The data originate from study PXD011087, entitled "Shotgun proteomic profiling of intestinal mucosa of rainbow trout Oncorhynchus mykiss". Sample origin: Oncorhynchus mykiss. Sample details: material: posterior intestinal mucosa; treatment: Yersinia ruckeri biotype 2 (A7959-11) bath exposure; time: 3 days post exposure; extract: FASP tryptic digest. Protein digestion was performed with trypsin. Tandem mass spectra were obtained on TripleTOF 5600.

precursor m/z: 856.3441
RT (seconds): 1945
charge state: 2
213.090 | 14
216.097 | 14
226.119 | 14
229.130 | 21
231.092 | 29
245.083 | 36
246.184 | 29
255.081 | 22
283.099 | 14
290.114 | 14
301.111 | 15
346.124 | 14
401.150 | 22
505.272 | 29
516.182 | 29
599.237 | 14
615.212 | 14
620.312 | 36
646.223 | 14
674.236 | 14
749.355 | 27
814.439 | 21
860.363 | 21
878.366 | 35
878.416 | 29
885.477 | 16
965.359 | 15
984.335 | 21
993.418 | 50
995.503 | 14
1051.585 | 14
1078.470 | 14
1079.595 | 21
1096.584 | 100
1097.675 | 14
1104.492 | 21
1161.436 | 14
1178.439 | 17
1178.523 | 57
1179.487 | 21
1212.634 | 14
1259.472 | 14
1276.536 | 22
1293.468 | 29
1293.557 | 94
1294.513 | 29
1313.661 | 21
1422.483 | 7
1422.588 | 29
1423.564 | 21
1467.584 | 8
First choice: GMTEDGQDEEDMQVK
Confidence in the match: 99%
Modifications: none; Precursor error: +1.4 ppm; Share of listed intensity explained: 36%; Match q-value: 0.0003
Explained peaks: 1293.56 [y_11] | 1178.52 [y_10] | 993.42 [y_8] | 620.31 [y_5] | 505.27 [y_4] | 516.18 [b_5-H2O] | 246.18 [y_2] | 878.42 [y_7] | 1422.59 [y_12] | 749.36 [y_6] | 401.15 [b_4-H2O] | 290.11 [b_3]